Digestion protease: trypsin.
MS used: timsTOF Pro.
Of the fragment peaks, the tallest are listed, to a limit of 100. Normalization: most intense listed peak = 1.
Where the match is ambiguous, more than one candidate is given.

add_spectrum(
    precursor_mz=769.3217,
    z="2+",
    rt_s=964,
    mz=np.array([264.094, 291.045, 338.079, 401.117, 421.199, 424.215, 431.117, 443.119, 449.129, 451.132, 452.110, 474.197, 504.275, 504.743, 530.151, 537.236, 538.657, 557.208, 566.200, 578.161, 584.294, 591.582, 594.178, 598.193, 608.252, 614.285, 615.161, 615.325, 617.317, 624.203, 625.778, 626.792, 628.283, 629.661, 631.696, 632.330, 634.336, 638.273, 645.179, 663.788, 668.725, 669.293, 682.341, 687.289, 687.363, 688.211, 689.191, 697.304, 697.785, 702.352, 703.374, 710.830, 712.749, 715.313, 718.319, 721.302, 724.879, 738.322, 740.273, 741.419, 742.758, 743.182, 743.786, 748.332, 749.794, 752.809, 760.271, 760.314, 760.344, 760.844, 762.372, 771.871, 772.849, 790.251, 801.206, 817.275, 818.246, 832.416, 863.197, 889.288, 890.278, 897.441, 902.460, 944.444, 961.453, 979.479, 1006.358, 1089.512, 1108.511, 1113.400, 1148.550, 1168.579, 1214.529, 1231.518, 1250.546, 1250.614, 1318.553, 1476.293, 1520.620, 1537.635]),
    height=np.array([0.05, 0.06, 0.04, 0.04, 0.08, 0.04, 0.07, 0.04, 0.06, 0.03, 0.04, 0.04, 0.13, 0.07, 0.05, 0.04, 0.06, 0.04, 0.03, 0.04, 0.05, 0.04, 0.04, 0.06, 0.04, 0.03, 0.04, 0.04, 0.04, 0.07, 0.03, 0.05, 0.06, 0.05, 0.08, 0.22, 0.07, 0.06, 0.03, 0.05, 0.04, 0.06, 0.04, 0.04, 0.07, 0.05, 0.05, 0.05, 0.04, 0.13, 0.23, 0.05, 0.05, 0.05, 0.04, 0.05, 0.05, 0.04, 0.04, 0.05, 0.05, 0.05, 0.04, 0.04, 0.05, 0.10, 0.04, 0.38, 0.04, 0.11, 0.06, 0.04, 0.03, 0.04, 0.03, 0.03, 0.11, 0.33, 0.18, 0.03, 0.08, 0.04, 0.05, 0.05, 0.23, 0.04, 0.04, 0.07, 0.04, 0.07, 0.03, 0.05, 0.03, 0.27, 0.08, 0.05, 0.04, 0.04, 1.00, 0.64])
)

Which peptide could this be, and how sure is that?
QC(+57.02)C(+57.02)QEEAQLESR (99%)

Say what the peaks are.
431.117 b3-H2O; 449.129 b3; 504.275 y4; 632.330 y5; 688.211 b5-H2O; 689.191 b5-NH3; 703.374 y6; 760.314 precursor-H2O²⁺; 817.275 b6-H2O; 818.246 b6-NH3; 832.416 y7; 889.288 b7-NH3; 944.444 y8-NH3; 961.453 y8; 1089.512 y9; 1231.518 y10-H2O; 1537.635 precursor

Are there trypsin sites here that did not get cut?
No.

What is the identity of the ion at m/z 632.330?
m/z 632.330 corresponds to y5, i.e. the last 5 residues (QLESR), charge 1+.

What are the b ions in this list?
b3.

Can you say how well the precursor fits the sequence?
The calculated m/z is 769.3221, so the error is -0.5 ppm.